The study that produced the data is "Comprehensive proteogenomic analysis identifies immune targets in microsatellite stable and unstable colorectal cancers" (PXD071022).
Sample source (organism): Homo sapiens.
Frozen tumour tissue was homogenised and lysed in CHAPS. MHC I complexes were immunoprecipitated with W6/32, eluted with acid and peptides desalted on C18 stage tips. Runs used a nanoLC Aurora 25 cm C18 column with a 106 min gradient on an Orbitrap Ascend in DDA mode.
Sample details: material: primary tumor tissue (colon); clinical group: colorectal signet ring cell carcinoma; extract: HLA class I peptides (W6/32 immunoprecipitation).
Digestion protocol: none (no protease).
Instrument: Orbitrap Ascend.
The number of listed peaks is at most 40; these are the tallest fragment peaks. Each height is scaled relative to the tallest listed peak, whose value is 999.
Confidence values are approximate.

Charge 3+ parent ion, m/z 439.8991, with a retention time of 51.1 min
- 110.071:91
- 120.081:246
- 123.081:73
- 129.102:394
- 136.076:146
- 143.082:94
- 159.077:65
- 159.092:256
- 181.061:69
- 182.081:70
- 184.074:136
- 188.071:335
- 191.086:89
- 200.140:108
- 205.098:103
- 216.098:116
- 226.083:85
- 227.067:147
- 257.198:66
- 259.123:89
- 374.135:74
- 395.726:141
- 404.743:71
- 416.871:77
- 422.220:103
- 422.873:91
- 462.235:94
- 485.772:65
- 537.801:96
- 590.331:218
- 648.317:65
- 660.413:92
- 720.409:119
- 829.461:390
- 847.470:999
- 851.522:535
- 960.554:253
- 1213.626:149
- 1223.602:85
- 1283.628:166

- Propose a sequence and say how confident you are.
  NENLGTVKKEW [99%]

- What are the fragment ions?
  847.470  y7
829.461  y7-H2O
159.092  imm(W)
960.554  y8
590.331  y4
227.067  b2-NH3
395.726  y6++
216.098  a2
205.098  y1
537.801  y9++
462.235  y3
226.083  b2-H2O
257.198  KK internal
159.077  GT internal

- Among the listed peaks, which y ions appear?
  y1, y3, y4, y6, y7, y8 and y9.

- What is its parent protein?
  Early endosome antigen 1 (EEA1, Q15075), residues 1247 to 1257.